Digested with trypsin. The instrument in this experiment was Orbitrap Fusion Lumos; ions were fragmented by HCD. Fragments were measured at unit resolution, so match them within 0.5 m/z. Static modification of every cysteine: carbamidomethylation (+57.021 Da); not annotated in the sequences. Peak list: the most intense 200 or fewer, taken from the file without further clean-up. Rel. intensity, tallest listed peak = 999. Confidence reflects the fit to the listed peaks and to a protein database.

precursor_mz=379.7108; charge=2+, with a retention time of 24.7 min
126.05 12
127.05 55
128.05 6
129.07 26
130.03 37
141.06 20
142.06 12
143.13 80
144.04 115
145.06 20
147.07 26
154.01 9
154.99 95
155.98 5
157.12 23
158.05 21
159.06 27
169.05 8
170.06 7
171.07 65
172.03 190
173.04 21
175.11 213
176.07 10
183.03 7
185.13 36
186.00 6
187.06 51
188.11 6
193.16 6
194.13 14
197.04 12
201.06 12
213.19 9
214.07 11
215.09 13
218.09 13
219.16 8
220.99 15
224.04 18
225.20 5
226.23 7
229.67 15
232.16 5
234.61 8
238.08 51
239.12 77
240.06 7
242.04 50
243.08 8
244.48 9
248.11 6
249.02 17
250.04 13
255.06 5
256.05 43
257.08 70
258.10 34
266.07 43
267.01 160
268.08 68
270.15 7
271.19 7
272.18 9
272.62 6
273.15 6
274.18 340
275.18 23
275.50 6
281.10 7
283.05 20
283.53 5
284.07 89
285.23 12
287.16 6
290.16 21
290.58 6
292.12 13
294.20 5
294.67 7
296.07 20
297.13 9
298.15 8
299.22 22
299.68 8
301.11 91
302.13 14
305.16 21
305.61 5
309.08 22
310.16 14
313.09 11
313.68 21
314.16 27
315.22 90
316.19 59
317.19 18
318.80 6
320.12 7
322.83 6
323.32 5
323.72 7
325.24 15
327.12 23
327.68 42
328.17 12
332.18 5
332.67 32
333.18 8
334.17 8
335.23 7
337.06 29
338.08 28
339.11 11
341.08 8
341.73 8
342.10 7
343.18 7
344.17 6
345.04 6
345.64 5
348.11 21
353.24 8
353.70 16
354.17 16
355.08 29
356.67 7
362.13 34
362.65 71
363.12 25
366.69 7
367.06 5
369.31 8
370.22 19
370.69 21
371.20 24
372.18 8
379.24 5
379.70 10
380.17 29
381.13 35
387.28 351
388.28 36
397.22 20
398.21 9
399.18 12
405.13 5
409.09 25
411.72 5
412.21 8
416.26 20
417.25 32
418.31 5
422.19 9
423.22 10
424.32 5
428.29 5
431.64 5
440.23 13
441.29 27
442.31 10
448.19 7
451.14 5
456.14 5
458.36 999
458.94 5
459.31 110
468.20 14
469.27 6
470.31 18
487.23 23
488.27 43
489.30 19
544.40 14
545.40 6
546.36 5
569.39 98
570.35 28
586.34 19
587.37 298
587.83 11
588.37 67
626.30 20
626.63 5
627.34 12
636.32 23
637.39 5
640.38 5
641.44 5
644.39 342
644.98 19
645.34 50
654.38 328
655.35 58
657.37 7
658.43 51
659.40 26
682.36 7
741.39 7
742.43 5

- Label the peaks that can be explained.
  175.11 y1, 274.18 y2, 387.28 y3, 458.36 y4, 587.37 y5, 644.39 y6, 172.03 b2, 301.11 b3, 157.12 y1-H2O, 441.29 y4-NH3, 569.39 y5-H2O, 154.99 b2-NH3, 284.07 b3-NH3, 355.08 b4-NH3, 144.04 a2, 388.28 y3 iso1, 442.31 y4-NH3 iso1

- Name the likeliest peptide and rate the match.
  NGEALVR (prob. 0.99)

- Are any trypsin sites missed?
  It has none.